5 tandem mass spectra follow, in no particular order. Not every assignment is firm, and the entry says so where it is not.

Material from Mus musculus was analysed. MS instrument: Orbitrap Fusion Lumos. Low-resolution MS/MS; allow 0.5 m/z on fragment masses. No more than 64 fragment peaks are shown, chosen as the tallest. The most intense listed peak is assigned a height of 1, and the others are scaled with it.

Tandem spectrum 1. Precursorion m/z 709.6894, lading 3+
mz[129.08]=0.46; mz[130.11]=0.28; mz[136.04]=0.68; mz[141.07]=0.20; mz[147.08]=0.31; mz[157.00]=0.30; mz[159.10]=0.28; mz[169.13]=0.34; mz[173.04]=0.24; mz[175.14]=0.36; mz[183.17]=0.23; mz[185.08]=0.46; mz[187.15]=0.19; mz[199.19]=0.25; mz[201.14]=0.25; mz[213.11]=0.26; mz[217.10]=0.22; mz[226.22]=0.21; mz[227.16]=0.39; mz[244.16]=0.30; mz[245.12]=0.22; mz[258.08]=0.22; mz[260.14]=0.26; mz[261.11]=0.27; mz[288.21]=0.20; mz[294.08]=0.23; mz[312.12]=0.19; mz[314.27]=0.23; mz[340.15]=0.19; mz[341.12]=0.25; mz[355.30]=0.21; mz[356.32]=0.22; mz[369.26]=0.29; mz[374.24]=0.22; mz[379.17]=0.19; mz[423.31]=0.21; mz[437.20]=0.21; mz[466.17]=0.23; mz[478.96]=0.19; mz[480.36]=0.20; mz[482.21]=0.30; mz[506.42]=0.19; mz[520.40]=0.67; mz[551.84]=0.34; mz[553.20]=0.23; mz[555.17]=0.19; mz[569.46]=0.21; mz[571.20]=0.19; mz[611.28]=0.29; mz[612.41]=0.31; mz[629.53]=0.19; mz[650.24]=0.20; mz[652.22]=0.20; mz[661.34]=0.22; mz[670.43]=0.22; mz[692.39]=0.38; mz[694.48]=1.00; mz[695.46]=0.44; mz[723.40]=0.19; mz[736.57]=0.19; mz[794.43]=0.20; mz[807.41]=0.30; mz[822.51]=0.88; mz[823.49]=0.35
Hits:
- VIRPLDQPS[Phospho]SFDATPYIK (toss-up, 50%)
- VIRPLDQPSS[Phospho]FDATPYIK (toss-up, 45%)
Localization is not certain.
From protein: Cullin-associated NEDD8-dissociated protein 1 (Cand1, Q6ZQ38); Protein's organism: Mus musculus; Neutral mass: 2126.046 Da
Fragment annotation for the leading candidate:
mz[129.08]=0.46 (y1-H2O); mz[130.11]=0.28 (none); mz[136.04]=0.68 (immonium Y); mz[141.07]=0.20 (none); mz[147.08]=0.31 (y1); mz[157.00]=0.30 (none); mz[159.10]=0.28 (none); mz[169.13]=0.34 (none); mz[173.04]=0.24 (none); mz[175.14]=0.36 (none); mz[183.17]=0.23 (none); mz[185.08]=0.46 (a2 or b3 2+); mz[187.15]=0.19 (none); mz[199.19]=0.25 (none); mz[201.14]=0.25 (none); mz[213.11]=0.26 (b2); mz[217.10]=0.22 (none); mz[226.22]=0.21 (none); mz[227.16]=0.39 (none); mz[244.16]=0.30 (none); mz[245.12]=0.22 (none); mz[258.08]=0.22 (none); mz[260.14]=0.26 (y2); mz[261.11]=0.27 (none); mz[288.21]=0.20 (none); mz[294.08]=0.23 (none); mz[312.12]=0.19 (none); mz[314.27]=0.23 (none); mz[340.15]=0.19 (none); mz[341.12]=0.25 (none); mz[355.30]=0.21 (none); mz[356.32]=0.22 (none); mz[369.26]=0.29 (b3); mz[374.24]=0.22 (none); mz[379.17]=0.19 (none); mz[423.31]=0.21 (y3); mz[437.20]=0.21 (none); mz[466.17]=0.23 (none); mz[478.96]=0.19 (none); mz[480.36]=0.20 (none); mz[482.21]=0.30 (none); mz[506.42]=0.19 (none); mz[520.40]=0.67 (y4); mz[551.84]=0.34 (none); mz[553.20]=0.23 (none); mz[555.17]=0.19 (none); mz[569.46]=0.21 (none); mz[571.20]=0.19 (none); mz[611.28]=0.29 (none); mz[612.41]=0.31 (none); mz[629.53]=0.19 (none); mz[650.24]=0.20 (none); mz[652.22]=0.20 (none); mz[661.34]=0.22 (none); mz[670.43]=0.22 (none); mz[692.39]=0.38 (y6); mz[694.48]=1.00 (b6); mz[695.46]=0.44 (b6 isotope); mz[723.40]=0.19 (none); mz[736.57]=0.19 (none); mz[794.43]=0.20 (none); mz[807.41]=0.30 (y7); mz[822.51]=0.88 (b7); mz[823.49]=0.35 (b7 isotope)

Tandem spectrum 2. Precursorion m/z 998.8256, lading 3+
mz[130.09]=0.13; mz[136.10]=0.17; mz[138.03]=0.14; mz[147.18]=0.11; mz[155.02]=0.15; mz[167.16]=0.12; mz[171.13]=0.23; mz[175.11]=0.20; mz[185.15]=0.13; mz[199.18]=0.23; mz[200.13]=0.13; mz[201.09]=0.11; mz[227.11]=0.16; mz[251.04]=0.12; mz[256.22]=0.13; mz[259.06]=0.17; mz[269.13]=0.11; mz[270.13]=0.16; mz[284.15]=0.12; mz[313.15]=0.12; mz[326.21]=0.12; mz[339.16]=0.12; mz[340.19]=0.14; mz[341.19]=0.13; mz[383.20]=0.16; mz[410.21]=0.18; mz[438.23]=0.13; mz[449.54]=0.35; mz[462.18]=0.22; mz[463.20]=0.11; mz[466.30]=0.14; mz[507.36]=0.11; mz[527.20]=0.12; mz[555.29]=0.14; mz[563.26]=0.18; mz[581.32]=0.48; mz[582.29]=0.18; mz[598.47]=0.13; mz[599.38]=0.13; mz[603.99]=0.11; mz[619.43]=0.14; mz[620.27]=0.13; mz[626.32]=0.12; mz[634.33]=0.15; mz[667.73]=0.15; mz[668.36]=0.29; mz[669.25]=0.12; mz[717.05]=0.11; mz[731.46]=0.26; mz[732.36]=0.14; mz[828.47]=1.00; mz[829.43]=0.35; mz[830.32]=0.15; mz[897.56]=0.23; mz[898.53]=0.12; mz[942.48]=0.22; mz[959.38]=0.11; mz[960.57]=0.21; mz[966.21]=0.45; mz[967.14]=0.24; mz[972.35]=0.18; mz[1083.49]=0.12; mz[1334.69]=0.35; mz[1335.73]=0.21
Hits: no peptide assigned
Neutral mass: 2993.455 Da

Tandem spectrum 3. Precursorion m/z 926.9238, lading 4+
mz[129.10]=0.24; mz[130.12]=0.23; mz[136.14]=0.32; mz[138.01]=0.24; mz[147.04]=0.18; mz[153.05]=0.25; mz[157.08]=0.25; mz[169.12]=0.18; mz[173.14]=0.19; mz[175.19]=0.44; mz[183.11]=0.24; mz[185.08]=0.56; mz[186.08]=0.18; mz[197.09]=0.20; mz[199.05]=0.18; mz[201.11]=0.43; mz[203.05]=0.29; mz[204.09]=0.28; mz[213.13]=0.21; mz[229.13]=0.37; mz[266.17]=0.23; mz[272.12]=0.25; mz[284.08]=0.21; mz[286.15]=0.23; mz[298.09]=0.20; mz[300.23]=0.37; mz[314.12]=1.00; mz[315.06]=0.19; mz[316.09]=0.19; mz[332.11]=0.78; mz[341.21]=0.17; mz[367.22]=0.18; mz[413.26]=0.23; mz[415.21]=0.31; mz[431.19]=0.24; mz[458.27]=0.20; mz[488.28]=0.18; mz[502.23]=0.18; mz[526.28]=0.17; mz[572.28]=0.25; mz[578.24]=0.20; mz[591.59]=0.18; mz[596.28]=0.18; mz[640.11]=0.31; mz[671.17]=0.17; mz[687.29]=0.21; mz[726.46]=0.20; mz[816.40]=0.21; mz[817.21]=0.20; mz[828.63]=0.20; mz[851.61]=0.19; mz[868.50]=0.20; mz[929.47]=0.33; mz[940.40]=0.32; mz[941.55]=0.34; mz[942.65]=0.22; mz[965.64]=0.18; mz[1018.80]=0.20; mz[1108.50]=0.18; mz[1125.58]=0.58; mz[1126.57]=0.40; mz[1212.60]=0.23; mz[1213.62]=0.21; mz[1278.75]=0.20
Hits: none found
Neutral mass: 3703.666 Da

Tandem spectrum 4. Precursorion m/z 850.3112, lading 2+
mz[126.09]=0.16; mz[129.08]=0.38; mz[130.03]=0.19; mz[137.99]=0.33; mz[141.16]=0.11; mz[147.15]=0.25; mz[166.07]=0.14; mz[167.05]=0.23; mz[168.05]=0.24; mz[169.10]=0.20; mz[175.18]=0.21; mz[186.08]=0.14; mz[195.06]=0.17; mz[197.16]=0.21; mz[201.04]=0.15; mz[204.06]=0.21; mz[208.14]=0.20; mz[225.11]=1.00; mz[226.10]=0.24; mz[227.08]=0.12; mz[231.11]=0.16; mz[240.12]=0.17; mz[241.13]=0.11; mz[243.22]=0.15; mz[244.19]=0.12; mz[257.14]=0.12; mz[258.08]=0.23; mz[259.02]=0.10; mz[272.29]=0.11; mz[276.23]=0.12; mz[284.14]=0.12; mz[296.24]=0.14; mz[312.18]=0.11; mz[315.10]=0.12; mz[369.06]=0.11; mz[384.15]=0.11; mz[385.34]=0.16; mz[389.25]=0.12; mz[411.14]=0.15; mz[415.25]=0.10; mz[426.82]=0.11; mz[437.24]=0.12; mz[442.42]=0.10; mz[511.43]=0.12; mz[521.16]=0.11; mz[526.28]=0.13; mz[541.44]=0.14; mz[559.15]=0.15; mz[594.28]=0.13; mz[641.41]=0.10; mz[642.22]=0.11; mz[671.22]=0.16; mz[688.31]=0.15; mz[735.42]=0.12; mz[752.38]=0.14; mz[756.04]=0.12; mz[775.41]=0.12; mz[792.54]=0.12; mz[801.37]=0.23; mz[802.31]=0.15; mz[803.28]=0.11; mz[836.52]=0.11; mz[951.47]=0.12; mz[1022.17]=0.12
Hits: no reliable match
Neutral mass: 1698.608 Da

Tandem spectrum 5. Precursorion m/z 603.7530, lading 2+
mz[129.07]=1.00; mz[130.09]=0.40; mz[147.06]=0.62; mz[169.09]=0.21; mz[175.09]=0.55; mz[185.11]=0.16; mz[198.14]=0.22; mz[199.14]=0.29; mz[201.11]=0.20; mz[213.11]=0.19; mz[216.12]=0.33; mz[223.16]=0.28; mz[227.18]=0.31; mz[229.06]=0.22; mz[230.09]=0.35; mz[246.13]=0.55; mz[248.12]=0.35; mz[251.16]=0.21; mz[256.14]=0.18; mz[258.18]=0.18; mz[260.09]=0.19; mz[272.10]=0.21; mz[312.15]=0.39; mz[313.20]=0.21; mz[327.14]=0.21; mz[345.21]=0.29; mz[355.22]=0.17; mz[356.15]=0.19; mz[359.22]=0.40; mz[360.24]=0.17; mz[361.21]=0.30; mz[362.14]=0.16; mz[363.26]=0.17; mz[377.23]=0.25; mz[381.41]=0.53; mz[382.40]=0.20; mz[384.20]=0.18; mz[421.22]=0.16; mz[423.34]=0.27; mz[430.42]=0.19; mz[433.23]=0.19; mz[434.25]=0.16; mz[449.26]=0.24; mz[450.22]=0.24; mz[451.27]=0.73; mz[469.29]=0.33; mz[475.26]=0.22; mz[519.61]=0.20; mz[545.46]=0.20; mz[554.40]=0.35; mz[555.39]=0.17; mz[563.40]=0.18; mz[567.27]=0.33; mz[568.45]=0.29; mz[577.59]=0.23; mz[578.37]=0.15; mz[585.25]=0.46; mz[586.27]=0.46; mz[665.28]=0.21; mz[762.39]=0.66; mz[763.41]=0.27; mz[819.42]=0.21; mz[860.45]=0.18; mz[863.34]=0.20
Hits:
- MNTPSQS[Phospho]PHK (very likely, 95%)
Mods: phosphorylation on S7; Molecular formula: C46H76N15O19PS; Calculated monoisotopic mass: 1205.4900 Da; Error: +1.2 ppm; From protein: Mitogen-activated protein kinase kinase kinase 4 (Map3k4, O08648); Protein's organism: Mus musculus; Neutral mass: 1205.491 Da
Fragment annotation:
mz[129.07]=1.00 (y1-H2O); mz[130.09]=0.40 (none); mz[147.06]=0.62 (y1); mz[169.09]=0.21 (none); mz[175.09]=0.55 (none); mz[185.11]=0.16 (none); mz[198.14]=0.22 (none); mz[199.14]=0.29 (none); mz[201.11]=0.20 (none); mz[213.11]=0.19 (none); mz[216.12]=0.33 (none); mz[223.16]=0.28 (none); mz[227.18]=0.31 (none); mz[229.06]=0.22 (b2-NH3); mz[230.09]=0.35 (none); mz[246.13]=0.55 (b2); mz[248.12]=0.35 (none); mz[251.16]=0.21 (none); mz[256.14]=0.18 (none); mz[258.18]=0.18 (none); mz[260.09]=0.19 (none); mz[272.10]=0.21 (none); mz[312.15]=0.39 (none); mz[313.20]=0.21 (none); mz[327.14]=0.21 (none); mz[345.21]=0.29 (none); mz[355.22]=0.17 (none); mz[356.15]=0.19 (none); mz[359.22]=0.40 (none); mz[360.24]=0.17 (none); mz[361.21]=0.30 (none); mz[362.14]=0.16 (none); mz[363.26]=0.17 (y3-H2O); mz[377.23]=0.25 (none); mz[381.41]=0.53 (y3); mz[382.40]=0.20 (none); mz[384.20]=0.18 (none); mz[421.22]=0.16 (none); mz[423.34]=0.27 (none); mz[430.42]=0.19 (none); mz[433.23]=0.19 (none); mz[434.25]=0.16 (none); mz[449.26]=0.24 (none); mz[450.22]=0.24 (y4-H3PO4); mz[451.27]=0.73 (none); mz[469.29]=0.33 (none); mz[475.26]=0.22 (none); mz[519.61]=0.20 (none); mz[545.46]=0.20 (none); mz[554.40]=0.35 (precursor-H3PO4 2+); mz[555.39]=0.17 (none); mz[563.40]=0.18 (none); mz[567.27]=0.33 (none); mz[568.45]=0.29 (none); mz[577.59]=0.23 (none); mz[578.37]=0.15 (none); mz[585.25]=0.46 (none); mz[586.27]=0.46 (none); mz[665.28]=0.21 (y6-H3PO4); mz[762.39]=0.66 (y7-H3PO4); mz[763.41]=0.27 (none); mz[819.42]=0.21 (none); mz[860.45]=0.18 (y7); mz[863.34]=0.20 (y8-H3PO4)